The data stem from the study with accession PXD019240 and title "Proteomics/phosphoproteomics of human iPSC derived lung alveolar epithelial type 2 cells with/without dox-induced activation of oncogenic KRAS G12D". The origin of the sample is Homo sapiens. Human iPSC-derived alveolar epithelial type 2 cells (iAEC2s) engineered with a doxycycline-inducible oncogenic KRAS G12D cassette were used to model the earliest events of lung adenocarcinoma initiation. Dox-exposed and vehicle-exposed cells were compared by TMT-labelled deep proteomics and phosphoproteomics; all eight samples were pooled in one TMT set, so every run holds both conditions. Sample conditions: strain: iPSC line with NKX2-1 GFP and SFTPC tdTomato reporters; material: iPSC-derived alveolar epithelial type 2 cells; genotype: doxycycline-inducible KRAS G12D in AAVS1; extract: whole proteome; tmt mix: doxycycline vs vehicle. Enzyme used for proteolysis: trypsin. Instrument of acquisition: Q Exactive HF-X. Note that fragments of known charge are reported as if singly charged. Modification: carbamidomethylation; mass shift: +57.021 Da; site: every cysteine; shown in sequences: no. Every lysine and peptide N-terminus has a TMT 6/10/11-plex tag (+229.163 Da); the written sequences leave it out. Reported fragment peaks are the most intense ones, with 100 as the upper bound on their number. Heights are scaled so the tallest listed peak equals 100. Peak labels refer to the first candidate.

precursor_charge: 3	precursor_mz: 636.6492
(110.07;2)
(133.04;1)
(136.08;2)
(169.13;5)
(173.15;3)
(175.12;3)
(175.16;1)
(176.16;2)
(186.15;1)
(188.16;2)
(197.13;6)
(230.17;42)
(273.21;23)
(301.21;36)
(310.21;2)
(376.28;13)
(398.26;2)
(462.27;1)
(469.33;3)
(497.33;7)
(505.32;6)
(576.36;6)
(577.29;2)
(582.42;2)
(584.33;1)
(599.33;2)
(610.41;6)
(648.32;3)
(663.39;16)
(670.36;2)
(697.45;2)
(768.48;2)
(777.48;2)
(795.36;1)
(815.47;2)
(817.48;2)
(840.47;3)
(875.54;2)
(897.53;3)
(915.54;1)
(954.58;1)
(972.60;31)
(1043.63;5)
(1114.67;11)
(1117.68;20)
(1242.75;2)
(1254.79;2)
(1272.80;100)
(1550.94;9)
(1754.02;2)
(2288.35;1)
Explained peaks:
imm. H: 110.07
imm. C(cam): 133.04
y1+: 175.12
intact tag: 230.17
y4+: 462.27
b3+: 577.29
b4-CH4SO+: 584.33
y5+: 599.33
b4+: 648.32
y6+: 670.36
b5+: 795.36
y8+: 840.47
Top hit: EM[Oxidation]AAM[Oxidation]CLGLAHSLSR
Match confidence: strong, 90%
Competing matches: none found
Calculated mass: 1906.9266 Da
Share of listed intensity explained: 15%
Source protein: Nucleolar protein 58 (NOP58, Q9Y2X3)
Order not fixed by the main ion series: E1-A3, C6-L7, G8-L9, S12-S14